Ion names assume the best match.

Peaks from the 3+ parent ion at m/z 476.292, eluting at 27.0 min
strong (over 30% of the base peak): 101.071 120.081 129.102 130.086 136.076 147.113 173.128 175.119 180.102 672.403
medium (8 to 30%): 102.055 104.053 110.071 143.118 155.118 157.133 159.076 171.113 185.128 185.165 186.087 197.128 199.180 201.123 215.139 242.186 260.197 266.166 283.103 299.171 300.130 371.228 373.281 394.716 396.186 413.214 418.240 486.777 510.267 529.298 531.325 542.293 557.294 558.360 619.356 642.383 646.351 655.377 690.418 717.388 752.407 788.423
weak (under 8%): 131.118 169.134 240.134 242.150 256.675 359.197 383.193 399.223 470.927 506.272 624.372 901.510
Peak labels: y1 147.113 | y2 260.197 | y3 373.281 | y5 558.360 | y6 672.403 | b2 242.186 | b3 371.228 | b6 642.383 | y1-H2O 129.102 | y1-NH3 130.086 | y6-NH3 655.377 | b6-H2O 624.372 | internal GQL 299.171 | internal NGQ 300.130 | internal LNGQ 413.214 | Q immonium 101.071 | E immonium 102.055
Top candidate: LKEITGLNGQLLK
Confidence: 99%
Modifications: none; Backbone bonds with an ion: 8 of 12; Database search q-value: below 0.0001; Protein match: Sporulation and cell division protein (VSAL_I1078, B6EIW9); Protein positions: 171-183; Protein's organism: Aliivibrio salmonicida; Neutral mass: 1425.854 Da

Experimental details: Taxon: Aliivibrio salmonicida LFI1238. The study tests whether the fish pathogen Aliivibrio salmonicida LFI1238 can degrade and use chitin despite gene decay in its chitinolytic pathway. Proteomics was done on cultures grown on beta-chitin as the sole carbon source, split into supernatant, cell pellet and substrate-bound fractions, to detect the chitinase and lytic polysaccharide monooxygenases. Sample details: strain: LFI1238; medium: minimal medium with 1% beta-chitin as sole carbon source; time: mid-exponential phase. The digest was prepared with trypsin. MS/MS on Q Exactive, fragmentation by HCD.